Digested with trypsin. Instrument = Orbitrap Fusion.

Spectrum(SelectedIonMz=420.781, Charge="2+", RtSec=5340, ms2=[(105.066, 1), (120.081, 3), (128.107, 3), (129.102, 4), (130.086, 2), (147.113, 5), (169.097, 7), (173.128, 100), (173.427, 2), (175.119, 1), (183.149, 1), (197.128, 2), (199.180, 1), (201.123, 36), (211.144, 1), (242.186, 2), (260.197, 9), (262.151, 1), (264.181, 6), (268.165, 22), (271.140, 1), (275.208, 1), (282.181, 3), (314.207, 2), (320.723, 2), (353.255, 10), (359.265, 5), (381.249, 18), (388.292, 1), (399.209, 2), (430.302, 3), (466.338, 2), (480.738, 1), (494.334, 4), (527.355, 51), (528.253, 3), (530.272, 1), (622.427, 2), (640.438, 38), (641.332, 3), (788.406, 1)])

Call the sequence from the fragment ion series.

For precursor m/z 420.781 and charge 2+: neutral mass 839.547 Da.

Here is the y series, read from the C-terminus and starting from water plus a proton (19.018):
y1 147.113: +128.095 = K
y2 260.197: +113.084 = L/I
y3 359.265: +99.068 = V
y4 430.302: +71.037 = A
y5 527.355: +97.053 = P
y6 640.438: +113.083 = L/I
From the final y ion to the full peptide (MH+): 200.12 = a gap that fits L/I + S, or T + V (order open)

b series from the N-terminal end, starting value H+ (1.007):
b2 201.123: +200.116 = a gap that fits L/I + S, or T + V (order open)
b3 314.207: +113.084 = L/I

These steps get as far as {200.116}LPAVLK, leaving the gaps open. Mass does not tell L from I, so L stands for either.

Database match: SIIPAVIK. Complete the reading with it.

- SI: calculated 200.116, observed 200.116
Calculated mass 839.548 Da; observed 839.547 Da.

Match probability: 0.99
Explained peaks: a2 (173.128); y5 (527.355); y6 (640.438); b2 (201.123); internal PAV (268.165); internal IPAV (381.249); y2 (260.197); internal PA (169.097); y5^2 (264.181); y3 (359.265); y1 (147.113); y1-H2O (129.102); y4 (430.302); internal IPA (282.181); y1-NH3 (130.086); y6^2 (320.723); y2-H2O (242.186); b3 (314.207); internal IP (211.144); internal IP-CO (183.149)